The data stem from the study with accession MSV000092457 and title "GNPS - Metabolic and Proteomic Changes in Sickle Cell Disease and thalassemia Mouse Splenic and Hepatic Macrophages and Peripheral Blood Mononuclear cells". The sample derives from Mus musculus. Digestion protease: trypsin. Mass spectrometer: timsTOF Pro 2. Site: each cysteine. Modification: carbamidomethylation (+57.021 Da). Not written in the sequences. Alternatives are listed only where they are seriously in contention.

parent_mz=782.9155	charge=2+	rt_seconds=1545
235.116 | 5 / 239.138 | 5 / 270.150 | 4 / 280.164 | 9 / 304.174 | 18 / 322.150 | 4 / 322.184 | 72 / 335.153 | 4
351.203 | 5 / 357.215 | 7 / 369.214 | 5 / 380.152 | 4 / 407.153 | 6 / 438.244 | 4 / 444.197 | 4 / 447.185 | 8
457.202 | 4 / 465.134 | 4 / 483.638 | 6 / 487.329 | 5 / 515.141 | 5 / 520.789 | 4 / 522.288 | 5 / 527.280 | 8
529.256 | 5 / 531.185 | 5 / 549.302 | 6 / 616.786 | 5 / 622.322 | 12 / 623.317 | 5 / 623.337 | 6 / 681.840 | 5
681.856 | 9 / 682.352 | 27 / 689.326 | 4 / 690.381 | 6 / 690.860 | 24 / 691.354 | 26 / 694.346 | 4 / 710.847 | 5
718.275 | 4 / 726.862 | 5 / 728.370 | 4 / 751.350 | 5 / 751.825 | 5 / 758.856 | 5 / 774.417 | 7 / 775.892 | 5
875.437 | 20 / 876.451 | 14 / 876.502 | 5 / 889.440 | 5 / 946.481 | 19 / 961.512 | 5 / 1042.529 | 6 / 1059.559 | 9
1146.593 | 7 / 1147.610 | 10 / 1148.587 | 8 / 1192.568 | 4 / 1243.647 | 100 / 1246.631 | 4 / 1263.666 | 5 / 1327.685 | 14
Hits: {"LAHPSLAGELLCQR": "secure, 99%"}
PTMs: only the fixed ones
Monoisotopic mass: 1563.8191 Da
Matched intensity: 57%
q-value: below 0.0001
Protein: Epididymis-specific alpha-mannosidase (Man2b2, O54782)
Protein positions: 696-709
Species: Mus musculus
Residues whose order the peaks leave open: L1-A2, G8-E9, L10-R14
Peak assignments: int(HP) = 235.12; b3-H2O = 304.17; int(HPS) = 322.15; b3 = 322.18; int(PSLA) = 369.21; y11 2+ = 622.32; y12-H2O 2+ = 681.86; y12-NH3 2+ = 682.35; b7 = 690.38; y12 2+ = 690.86; p-NH3 2+ = 774.42; y7 = 875.44; b9 = 876.45; y8 = 946.48; y9-NH3 = 1042.53; y9 = 1059.56; y10 = 1146.59; y11 = 1243.65